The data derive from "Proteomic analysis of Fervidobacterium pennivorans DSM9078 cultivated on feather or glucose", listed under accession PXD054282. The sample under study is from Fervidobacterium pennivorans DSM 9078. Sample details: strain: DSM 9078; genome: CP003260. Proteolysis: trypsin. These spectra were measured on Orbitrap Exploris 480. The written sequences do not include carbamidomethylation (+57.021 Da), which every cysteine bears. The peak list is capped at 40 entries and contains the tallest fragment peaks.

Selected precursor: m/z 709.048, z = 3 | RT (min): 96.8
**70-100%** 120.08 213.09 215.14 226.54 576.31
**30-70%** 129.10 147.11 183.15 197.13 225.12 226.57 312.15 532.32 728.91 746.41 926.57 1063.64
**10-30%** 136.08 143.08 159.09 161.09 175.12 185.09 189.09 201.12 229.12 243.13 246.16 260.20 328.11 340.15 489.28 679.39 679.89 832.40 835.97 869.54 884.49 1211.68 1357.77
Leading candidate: ELDPDVVFFHGPQSLALLK - 0.99
Modifications: none
Explained intensity: 64%
Bonds covered: 10 of 18
Protein's organism: Fervidobacterium pennivorans
Precursor neutral mass: 2124.122 Da
Order not fixed by the main ion series: E1-L2, D5-V6, P12-L17
Interpreted peaks:
y1+: 147.11
y2+: 260.20
y8+: 869.54
y9+: 926.57
y10+: 1063.64
y10++: 532.32
y12+: 1357.77
y12++: 679.39
y13++: 728.91
y15++: 835.97
y16++: 884.49
b2+: 243.13
y1-H2O+: 129.10
b2-H2O+: 225.12
b3-H2O+: 340.15
b15-H2O++: 832.40
a2+: 215.14
internal-DP-CO: 185.09
internal-SL: 201.12
internal-DP: 213.09
internal-LD: 229.12
internal-PDV: 312.15
internal-DPD: 328.11
imm F: 120.08
y12++ M+1: 679.89